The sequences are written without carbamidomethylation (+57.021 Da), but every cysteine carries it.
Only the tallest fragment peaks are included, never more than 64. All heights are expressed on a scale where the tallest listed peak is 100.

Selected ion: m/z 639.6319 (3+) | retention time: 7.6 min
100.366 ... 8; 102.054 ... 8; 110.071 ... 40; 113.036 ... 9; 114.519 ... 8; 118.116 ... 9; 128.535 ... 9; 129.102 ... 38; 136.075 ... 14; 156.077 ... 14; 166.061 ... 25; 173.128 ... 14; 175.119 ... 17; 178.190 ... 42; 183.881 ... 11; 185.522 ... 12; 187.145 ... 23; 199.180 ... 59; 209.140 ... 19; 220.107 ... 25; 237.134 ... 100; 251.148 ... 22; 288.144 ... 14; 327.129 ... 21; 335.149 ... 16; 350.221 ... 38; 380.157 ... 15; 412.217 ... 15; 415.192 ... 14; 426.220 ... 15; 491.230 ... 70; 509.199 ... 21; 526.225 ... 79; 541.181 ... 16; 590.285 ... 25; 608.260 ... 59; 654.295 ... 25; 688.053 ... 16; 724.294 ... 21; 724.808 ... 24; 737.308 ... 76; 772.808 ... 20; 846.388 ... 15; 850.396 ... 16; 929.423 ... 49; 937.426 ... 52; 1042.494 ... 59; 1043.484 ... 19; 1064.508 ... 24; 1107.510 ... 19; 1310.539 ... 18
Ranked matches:
1. LLKDHDEESLECLCR (very strong)
Calculated mass: 1915.8768 Da | Mass error: -1.5 ppm | Intensity explained: 30% | Backbone bonds with an ion: 9 of 14 | Stretches of unproven order: L1-D4, D6-E7, C12-L13
Annotated peaks:
m/z 175.119: y1
m/z 335.149: y2
m/z 608.260: y4
m/z 737.308: y5
m/z 850.396: y6
m/z 937.426: y7
m/z 1310.539: y10
m/z 724.294: y11^2
m/z 426.220: b7^2
m/z 772.808: y12-18^2
m/z 199.180: a2
m/z 102.054: Imm-E
m/z 110.071: Imm-H

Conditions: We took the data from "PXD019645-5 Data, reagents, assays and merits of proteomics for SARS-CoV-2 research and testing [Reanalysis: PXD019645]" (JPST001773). Digested with trypsin. The mass spectrometer used for acquisition was Orbitrap Fusion Lumos.